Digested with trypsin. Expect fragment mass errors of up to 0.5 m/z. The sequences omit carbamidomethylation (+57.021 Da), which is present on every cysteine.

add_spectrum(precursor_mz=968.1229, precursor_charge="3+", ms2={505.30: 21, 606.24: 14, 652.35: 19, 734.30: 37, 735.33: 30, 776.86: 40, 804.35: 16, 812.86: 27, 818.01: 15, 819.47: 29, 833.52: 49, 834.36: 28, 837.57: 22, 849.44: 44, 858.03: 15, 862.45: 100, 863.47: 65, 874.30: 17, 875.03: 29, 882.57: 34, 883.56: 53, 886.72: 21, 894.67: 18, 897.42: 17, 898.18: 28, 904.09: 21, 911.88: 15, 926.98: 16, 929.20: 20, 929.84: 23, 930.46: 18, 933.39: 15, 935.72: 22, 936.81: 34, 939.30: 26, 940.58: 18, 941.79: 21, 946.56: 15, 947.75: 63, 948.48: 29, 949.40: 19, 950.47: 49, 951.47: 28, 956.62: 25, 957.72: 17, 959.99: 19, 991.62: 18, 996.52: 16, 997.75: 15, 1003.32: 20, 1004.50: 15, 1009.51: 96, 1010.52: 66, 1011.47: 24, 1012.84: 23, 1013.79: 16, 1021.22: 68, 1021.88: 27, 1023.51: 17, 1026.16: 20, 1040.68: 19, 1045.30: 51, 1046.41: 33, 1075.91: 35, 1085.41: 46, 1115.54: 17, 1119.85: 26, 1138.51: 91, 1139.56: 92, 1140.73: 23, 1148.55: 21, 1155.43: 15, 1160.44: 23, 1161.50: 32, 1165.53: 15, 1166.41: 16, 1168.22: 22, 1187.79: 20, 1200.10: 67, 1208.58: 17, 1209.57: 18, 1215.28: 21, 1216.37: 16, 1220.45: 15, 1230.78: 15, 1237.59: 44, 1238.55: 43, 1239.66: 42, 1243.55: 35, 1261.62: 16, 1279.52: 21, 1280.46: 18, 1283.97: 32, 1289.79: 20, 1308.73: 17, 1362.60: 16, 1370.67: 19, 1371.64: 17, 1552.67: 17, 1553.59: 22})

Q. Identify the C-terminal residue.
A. Lysine [K].

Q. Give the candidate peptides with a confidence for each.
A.
1. MMQTNQPDVYATGDIVEFPLFSVGDK (very high)

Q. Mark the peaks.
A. 505.30 y5 or y9(2+), 606.24 b5, 652.35 y6, 734.30 b6, 776.86 b14(2+), 812.86 y15(2+), 833.52 b15(2+), 862.45 y8, 863.47 y8 M+1, 947.75 b17(2+), 1009.51 y9, 1010.52 y9 M+1, 1021.22 b18(2+), 1045.30 b9, 1046.41 b9 M+1, 1085.41 y20(2+), 1138.51 y10, 1237.59 y11, 1238.55 y11 M+1, 1243.55 b22(2+), 1279.52 b11, 1280.46 b11 M+1, 1362.60 b12-H2O, 1552.67 b14

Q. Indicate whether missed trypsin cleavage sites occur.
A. None present.